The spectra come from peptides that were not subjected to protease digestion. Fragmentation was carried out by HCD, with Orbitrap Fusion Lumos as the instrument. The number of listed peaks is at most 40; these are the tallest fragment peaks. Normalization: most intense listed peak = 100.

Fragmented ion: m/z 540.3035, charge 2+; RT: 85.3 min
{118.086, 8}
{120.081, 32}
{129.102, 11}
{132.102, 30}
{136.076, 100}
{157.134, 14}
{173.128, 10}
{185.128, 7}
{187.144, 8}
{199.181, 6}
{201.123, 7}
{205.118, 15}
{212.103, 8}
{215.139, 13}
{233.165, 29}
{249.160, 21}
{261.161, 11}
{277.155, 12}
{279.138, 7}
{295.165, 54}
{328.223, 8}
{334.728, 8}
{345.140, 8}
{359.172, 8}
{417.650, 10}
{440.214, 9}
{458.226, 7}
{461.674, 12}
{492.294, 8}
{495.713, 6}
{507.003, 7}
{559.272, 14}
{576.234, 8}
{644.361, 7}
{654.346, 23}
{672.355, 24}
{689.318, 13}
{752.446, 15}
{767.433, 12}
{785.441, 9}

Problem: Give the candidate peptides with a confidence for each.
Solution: LTDQTLIYL (prob. 99%)

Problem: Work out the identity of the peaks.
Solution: 132.102 = y_1+ | 136.076 = Imm-Y | 187.144 = a_2+ | 215.139 = b_2+ | 277.155 = y_2-H2O+ | 295.165 = y_2+ | 328.223 = internal TLI | 345.140 = internal TDQ | 440.214 = b_4-H2O+ | 458.226 = b_4+ | 559.272 = b_5+ | 644.361 = a_6+ | 654.346 = b_6-H2O+ | 672.355 = b_6+ | 767.433 = b_7-H2O+ | 785.441 = b_7+

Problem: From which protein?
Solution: Lysine-specific demethylase 2A (KDM2A, Q9Y2K7), residues 1107 to 1115.

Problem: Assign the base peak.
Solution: At m/z 136.076: Imm-Y, corresponding to the immonium ion of tyrosine.

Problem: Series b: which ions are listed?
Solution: b2, b4, b5, b6 and b7.